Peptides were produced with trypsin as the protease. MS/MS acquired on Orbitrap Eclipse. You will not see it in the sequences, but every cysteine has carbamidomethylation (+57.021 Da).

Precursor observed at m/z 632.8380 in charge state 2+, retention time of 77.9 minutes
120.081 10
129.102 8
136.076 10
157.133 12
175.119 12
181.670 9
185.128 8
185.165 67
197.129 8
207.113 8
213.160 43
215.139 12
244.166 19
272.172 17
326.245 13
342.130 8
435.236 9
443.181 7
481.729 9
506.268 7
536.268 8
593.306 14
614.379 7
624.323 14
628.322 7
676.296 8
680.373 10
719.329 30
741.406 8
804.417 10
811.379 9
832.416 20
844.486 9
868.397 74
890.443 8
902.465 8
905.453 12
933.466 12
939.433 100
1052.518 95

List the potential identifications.
VIIAGW[Dioxidation]SAYPR
Confidence in the match: probable

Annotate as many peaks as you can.
175.119 = y1, 272.172 = y2, 435.236 = y3, 506.268 = y4, 593.306 = y5, 811.379 = y6, 868.397 = y7, 939.433 = y8, 1052.518 = y9, 213.160 = b2, 326.245 = b3, 185.165 = a2, 624.323 = p-NH3(2+), 157.133 = int IA-CO, 185.128 = int IA, 136.076 = imm(Y)

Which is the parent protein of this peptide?
Serine hydroxymethyltransferase 1 (glyA1, P9WGI9), residues 179 to 189.

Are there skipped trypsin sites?
No, none.

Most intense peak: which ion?
Peak m/z 939.433 -> y8: the last 8 residues (AGWSAYPR), charge 1+.